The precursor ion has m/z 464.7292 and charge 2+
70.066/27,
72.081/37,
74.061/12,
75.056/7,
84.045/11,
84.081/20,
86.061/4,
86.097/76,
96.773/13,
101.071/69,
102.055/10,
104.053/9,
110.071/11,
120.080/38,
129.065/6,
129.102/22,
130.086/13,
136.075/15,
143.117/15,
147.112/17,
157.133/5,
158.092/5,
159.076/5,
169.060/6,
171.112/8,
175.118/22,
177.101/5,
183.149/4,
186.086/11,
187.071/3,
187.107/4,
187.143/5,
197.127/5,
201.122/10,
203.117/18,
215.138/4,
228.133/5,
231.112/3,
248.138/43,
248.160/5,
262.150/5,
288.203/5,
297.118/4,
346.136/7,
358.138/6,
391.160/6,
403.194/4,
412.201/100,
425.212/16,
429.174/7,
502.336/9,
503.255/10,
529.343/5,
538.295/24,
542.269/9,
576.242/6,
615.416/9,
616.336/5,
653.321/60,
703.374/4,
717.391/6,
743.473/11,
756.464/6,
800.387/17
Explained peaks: 86.097 imm. L/I, 101.071 a1, 653.321 y5, 248.138 a2, 120.080 imm. F, 538.295 y4, 175.118 y1, 800.387 y6, 425.212 y3, 136.075 imm. Y, 129.065 b1, 391.160 b3, 262.150 y2, 158.092 y1-NH3
Assignment: (+57.02)-AFDIYSR
Chance of being right: 0.90
Other possibilities: none
Molecular formula: C42H61N11O13 | Precursor error: -1.3 ppm | Intensity explained: 42% | Cleavages seen: 6 of 6 | Order not shown by the fragments: none

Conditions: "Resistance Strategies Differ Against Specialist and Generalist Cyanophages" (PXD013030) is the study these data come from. Experimental condition: organism: Synechococcus; treatment: cyanophage infection. Enzymatic digestion was performed using trypsin. MS/MS on Q Exactive, fragmentation by HCD.